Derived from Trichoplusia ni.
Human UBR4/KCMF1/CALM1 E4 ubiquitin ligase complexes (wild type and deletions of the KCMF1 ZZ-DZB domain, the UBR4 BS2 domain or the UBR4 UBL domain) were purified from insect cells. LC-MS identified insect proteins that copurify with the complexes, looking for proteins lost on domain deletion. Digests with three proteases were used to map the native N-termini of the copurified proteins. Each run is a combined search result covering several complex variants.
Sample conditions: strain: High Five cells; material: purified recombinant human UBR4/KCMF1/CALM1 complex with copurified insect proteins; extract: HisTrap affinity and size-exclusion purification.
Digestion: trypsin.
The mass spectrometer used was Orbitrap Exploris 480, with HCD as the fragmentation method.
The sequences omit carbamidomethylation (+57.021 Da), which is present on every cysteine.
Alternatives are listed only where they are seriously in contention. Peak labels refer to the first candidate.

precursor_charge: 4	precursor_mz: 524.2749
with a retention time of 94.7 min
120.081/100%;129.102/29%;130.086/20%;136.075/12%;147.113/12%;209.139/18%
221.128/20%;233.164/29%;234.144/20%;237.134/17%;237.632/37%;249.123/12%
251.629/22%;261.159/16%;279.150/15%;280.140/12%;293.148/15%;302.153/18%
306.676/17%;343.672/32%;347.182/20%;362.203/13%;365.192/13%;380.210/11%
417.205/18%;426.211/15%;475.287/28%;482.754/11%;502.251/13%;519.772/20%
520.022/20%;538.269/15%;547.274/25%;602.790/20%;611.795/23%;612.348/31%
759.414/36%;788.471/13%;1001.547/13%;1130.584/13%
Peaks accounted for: 147.113 y1; 234.144 y2; 362.203 y3; 475.287 y4; 612.348 y5; 306.676 y5++; 759.414 y6; 380.210 y6++; 1001.547 y8; 1130.584 y9; 237.134 b2; 365.192 b3; 502.251 b4; 251.629 b4++; 302.153 b5++; 426.211 b7++; 482.754 b8++; 547.274 b9++; 611.795 b10++; 129.102 y1-H2O; 130.086 y1-NH3; 347.182 b3-H2O; 293.148 b5-H2O++; 343.672 b6-H2O++; 417.205 b7-H2O++; 538.269 b9-H2O++; 602.790 b10-H2O++; 209.139 a2; 519.772 precursor-H2O++++; 520.022 precursor-NH3++++; 221.128 TF-CO internal; 233.164 FL-CO internal; 249.123 TF internal; 261.159 FL internal; 120.081 imm. F
Sequences that fit:
1) HVQHTTFLEEIFHLQSK [high]
Modifications: none | Mass error: +0.5 ppm | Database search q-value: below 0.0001 | Protein: Uncharacterized protein LOC113506870 (LOC113506870, A0A7E5WYF3) | Position in protein: 587-603